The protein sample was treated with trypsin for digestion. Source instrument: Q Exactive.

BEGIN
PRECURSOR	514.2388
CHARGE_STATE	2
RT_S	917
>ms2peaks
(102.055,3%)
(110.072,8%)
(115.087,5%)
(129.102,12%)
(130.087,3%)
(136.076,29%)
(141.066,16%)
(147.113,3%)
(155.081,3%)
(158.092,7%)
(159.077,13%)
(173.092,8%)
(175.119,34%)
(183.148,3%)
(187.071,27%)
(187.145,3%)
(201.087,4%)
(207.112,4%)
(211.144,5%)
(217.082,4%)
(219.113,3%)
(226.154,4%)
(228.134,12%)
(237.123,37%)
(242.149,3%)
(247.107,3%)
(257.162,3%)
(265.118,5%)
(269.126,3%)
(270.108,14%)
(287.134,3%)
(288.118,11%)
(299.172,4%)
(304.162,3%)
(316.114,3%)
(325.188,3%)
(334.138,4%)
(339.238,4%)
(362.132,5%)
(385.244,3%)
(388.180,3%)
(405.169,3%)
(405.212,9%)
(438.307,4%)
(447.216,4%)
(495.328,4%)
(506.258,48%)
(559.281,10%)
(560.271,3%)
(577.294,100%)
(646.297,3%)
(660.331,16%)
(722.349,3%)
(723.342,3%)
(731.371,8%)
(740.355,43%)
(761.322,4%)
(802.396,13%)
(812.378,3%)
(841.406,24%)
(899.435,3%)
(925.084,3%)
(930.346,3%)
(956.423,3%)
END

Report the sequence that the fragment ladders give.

Precursor m/z = 514.2388, charge = 2+, neutral mass = 1026.463 Da.

y series, C-terminal end first, starting from the mass of water plus a proton (19.018):
y1 175.119: +156.101 = R
y2 304.162: +129.043 = E
y3 405.212: +101.050 = T
y4 506.258: +101.046 = T
y5 577.294: +71.036 = A
y6 740.355: +163.061 = Y
y7 841.406: +101.051 = T
y8 956.423: +115.017 = D
What is left from the last y ion to MH+: 71.05 = A

b series from the N-terminal end, starting value H+ (1.007):
b 187.071: +186.064 = a gap consistent with W, or A + D, or E + G
b 288.118: +101.047 = T

Sequence matched: ADTYATTER (theoretical mass 1026.462 Da).

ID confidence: 99%
Peak assignments: y5 (577.294), y4 (506.258), y6 (740.355), int. TY-CO (237.123), y1 (175.119), immonium Y (136.076), b2 (187.071), y7 (841.406), b3-H2O (270.108), a2 (159.077), b3 (288.118), y5-H2O (559.281), y3 (405.212), int. AT (173.092), y1-NH3 (158.092), int. TY (265.118), int. DT (217.082), y6-H2O (722.349), y2 (304.162), y5-NH3 (560.271), y3-NH3 (388.180), immonium E (102.055), y2-NH3 (287.134), int. AT-H2O (155.081), y8 (956.423), int. TY-H2O (247.107)